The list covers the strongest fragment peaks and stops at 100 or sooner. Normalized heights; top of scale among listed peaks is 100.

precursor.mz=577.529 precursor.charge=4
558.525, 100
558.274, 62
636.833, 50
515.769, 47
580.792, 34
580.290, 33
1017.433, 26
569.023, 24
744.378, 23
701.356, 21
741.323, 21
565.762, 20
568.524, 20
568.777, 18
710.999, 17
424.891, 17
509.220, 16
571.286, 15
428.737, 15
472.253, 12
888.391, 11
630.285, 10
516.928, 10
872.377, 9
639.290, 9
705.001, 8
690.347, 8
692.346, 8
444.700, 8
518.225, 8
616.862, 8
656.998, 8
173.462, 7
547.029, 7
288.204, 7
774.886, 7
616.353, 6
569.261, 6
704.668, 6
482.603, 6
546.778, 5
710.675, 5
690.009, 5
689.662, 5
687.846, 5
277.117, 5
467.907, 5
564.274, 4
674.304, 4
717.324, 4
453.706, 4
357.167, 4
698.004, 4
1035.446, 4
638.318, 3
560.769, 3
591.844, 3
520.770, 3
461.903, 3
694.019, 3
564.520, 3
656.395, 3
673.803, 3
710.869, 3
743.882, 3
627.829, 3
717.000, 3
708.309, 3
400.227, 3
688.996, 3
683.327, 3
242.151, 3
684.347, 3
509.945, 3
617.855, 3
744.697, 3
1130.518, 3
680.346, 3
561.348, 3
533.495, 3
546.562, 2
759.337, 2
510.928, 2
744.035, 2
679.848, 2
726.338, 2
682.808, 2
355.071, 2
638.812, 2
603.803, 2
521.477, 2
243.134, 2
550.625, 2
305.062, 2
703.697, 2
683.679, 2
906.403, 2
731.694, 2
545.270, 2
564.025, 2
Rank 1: ELEHSYFELESSGPREEIR
Probability correct: 99%
Backbone bonds with an ion: 12 of 18 | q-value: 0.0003 | Taxon: Mus musculus | Observed mass: 2306.087 Da
Interpreted peaks:
243.134,b2
277.117,int FE
288.204,y2
400.227,y6++
424.891,y11+++
428.737,y7++
444.700,b7-H2O++
453.706,b7++
467.907,y12+++
472.253,y8++
509.220,b8-H2O++
515.769,y9++
516.928,y13+++
518.225,b8++
545.270,y18++++
565.762,b9-H2O++
571.286,y14+++
580.290,y10++
580.792,y10++ 13C
627.829,y11-H2O++
630.285,b10-H2O++
636.833,y11++
639.290,b10++
673.803,b11-H2O++
674.304,b11-H2O++ 13C
682.808,b11++
688.996,y17+++
692.346,y12-H2O++
701.356,y12++
717.324,b12-H2O++
741.323,b6-H2O
759.337,b6
774.886,y13++
888.391,b7-H2O
906.403,b7
1017.433,b8-H2O
1035.446,b8
1130.518,b9-H2O

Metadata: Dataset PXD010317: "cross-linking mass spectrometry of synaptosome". Sampled organism(s): Mus musculus. Conditions of this sample: run type: fraction series; strain: C57BL/6; material: cerebellum; extract: synaptosome fraction; treatment: DSSO cross-linking; fraction: SCX fraction 19. Digestion enzyme: trypsin. Instrument and fragmentation method: LTQ Orbitrap Elite, CID.